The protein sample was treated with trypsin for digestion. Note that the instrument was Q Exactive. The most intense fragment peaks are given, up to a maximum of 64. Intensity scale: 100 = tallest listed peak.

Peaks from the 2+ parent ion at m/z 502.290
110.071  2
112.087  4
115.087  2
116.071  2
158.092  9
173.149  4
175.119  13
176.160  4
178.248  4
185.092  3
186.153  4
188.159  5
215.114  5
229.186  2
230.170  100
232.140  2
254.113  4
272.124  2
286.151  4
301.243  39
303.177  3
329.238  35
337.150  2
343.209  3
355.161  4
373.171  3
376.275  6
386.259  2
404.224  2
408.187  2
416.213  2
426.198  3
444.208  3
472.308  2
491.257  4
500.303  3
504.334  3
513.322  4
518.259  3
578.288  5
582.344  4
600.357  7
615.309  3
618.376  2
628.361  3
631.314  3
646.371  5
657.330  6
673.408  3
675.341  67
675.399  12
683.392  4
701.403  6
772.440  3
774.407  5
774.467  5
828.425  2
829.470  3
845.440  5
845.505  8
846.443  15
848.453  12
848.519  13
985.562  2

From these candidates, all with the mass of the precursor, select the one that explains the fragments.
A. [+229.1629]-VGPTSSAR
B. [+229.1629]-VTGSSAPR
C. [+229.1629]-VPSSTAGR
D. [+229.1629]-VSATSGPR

C, i.e. [+229.1629]-VPSSTAGR.

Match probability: 99%
Annotation: 230.170 = cleaved tag, 675.341 = y7, 301.243 = a1, 329.238 = b1, 175.119 = y1, 158.092 = y1-17, 600.357 = b4, 701.403 = b5, 657.330 = y7-18, 215.114 = y2-17, 578.288 = y6, 286.151 = y3-17, 254.113 = PSS-18 internal, 491.257 = y5, 683.392 = b5-18, 112.087 = imm(R-17), 582.344 = b4-18, 513.322 = b3, 373.171 = PSST internal, 772.440 = b6, 303.177 = y3, 444.208 = PSSTA internal, 185.092 = PS internal, 673.408 = a5, 404.224 = y4, 232.140 = y2, 272.124 = PSS internal